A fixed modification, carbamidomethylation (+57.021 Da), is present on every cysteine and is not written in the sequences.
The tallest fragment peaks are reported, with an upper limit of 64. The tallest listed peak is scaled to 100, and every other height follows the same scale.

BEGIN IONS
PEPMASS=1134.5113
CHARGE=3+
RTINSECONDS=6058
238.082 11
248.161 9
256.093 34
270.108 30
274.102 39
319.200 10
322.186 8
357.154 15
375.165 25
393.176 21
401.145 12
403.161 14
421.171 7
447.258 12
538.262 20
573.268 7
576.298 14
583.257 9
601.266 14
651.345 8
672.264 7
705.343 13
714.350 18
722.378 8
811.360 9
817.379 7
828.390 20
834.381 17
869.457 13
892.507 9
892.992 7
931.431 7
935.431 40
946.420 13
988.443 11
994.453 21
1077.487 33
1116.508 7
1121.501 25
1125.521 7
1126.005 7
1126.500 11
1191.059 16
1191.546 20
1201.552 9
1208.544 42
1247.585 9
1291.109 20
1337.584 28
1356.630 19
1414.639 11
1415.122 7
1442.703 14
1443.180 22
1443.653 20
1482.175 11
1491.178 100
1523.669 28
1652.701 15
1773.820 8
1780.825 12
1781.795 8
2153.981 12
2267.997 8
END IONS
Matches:
  EGSFPGDMSLINPFEKEWESWTEEEQATK: confident
Modifications: none; Molecular formula: C151H217N35O53S; Monoisotopic mass: 3400.5082 Da; Precursor mass error: +1.1 ppm; Intensity explained: 71%; Bonds covered: 21 of 28; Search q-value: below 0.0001; Taxon: Ectocarpus siliculosus; Measured neutral mass: 3400.512 Da; Stretches of unproven order: E1-S3, P5-D7, P13-E15, T28-K29
Ion assignments:
248.161,y2
319.200,y3
447.258,y4
576.298,y5
705.343,y6
834.381,y7
935.431,y8
1121.501,y9
1208.544,y10
1337.584,y11
1523.669,y12
1652.701,y13
1780.825,y14
2153.981,y17
1077.487,y17^2
2267.997,y18
1191.059,y19^2
1247.585,y20^2
1291.109,y21^2
1356.630,y22^2
1491.178,y25^2
274.102,b3
421.171,b4
946.420,y15-H2O^2
1125.521,y18-H2O^2
1126.005,y18-NH3^2
1482.175,y25-H2O^2
256.093,b3-H2O
403.161,b4-H2O
672.264,b7-H2O
1116.508,b11-H2O
931.431,b17-NH3^2
393.176,a4
270.108,int(PGD)
357.154,int(SWT-H2O)
375.165,int(SWT)
573.268,int(EKEW)
601.266,int(PGDMSL)
1126.500,y18-NH3^2 iso1

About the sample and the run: Derived from Ectocarpus siliculosus. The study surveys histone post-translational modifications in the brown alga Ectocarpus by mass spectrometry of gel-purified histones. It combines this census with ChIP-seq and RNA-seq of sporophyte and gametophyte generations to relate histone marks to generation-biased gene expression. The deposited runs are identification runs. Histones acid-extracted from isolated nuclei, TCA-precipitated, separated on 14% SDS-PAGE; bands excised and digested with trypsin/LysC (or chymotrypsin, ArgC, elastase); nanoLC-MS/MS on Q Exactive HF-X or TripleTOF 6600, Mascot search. Conditions of this sample: strain: Ec32; material: histones from isolated nuclei; extract: acid-extracted histones, SDS-PAGE gel band, protease digest. The peptides come from proteins digested with trypsin. MS2 spectra: HCD, acquired on Q Exactive HF-X.